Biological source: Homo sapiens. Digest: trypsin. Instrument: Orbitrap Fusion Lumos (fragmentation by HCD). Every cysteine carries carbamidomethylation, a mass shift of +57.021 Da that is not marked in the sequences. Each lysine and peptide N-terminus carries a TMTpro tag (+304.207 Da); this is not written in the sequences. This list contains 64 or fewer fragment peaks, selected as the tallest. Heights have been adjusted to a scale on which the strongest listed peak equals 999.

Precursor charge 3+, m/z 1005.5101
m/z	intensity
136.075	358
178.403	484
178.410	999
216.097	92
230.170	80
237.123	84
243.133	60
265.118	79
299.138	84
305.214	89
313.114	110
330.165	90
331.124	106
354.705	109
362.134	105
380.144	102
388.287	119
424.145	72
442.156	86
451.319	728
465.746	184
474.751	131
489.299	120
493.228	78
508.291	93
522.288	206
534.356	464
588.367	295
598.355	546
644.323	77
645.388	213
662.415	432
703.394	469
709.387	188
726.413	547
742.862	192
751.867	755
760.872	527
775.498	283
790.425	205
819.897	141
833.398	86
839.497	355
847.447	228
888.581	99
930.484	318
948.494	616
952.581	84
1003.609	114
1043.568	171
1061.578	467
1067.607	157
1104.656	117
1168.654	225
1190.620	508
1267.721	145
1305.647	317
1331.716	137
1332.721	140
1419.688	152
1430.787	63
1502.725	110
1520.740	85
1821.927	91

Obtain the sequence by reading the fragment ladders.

Precursor: m/z 1005.5101; charge: 3+; neutral mass: 3013.508 Da.

y series, read from the C-terminus, starting from water plus a proton (19.018):
y1 451.319: +432.301 = K(+304.21)
y2 598.355: +147.036 = M(+15.99)
y3 726.413: +128.058 = Q
y4 839.497: +113.084 = L/I
y5 952.581: +113.084 = L/I
y6 1067.607: +115.026 = D
y7 1168.654: +101.047 = T
y8 1331.716: +163.062 = Y
Subtracting the last y ion from MH+: 1682.80 = a stretch that the mass alone does not identify

b ladder, read from the N-terminal end, beginning with a proton (1.007):
b2 489.299: +488.292 = possibly P + S, after taking off the terminal +304.21
b3 588.367: +99.068 = V
b4 703.394: +115.027 = D
b5 790.425: +87.031 = S
b6 847.447: +57.022 = G
b7 948.494: +101.047 = T
b8 1061.578: +113.084 = L/I
b9 1190.620: +129.042 = E
b10 1305.647: +115.027 = D
b11 1419.688: +114.041 = N
b12 1520.740: +101.052 = T

From b 1520.740, y 1331.716 and the neutral mass: 163.07 = Y

Reading, N- to C-terminus: <488.292>VDSGTLEDNTYYTDLLQM(+15.99)K (unresolved stretches are given as masses). L = Leu or Ile.

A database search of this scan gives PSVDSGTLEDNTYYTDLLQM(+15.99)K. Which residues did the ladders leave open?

- (+304.21)-PS: calculated 488.292, observed 488.292
The whole peptide comes to 3013.509 Da, against 3013.508 measured.

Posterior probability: 99%
Peaks accounted for: imm. Y = 136.075, int NT = 216.097, int TY-CO = 237.123, int LE = 243.133, int TY = 265.118, whole tag = 305.214, int DNT-H2O = 313.114, int TDL = 330.165, int DNT = 331.124, int YTD-H2O = 362.134, int YTD = 380.144, y1 = 451.319, b2 = 489.299, int YTDL = 493.228, y2-CH4SO = 534.356, b3 = 588.367, y2 = 598.355, y3-CH4SO = 662.415, b4 = 703.394, y3-NH3 = 709.387, y3 = 726.413, y4-CH4SO = 775.498, b5 = 790.425, y4 = 839.497, b6 = 847.447, y5-CH4SO = 888.581, b7-H2O = 930.484, b7 = 948.494, y5 = 952.581, y6-CH4SO = 1003.609, b8-H2O = 1043.568, b8 = 1061.578, y6 = 1067.607, y7-CH4SO = 1104.656, y7 = 1168.654, b9 = 1190.620, y8-CH4SO = 1267.721, b10 = 1305.647, y8 = 1331.716, y8 isotope = 1332.721, b11 = 1419.688, y9-CH4SO = 1430.787, b12-H2O = 1502.725, b12 = 1520.740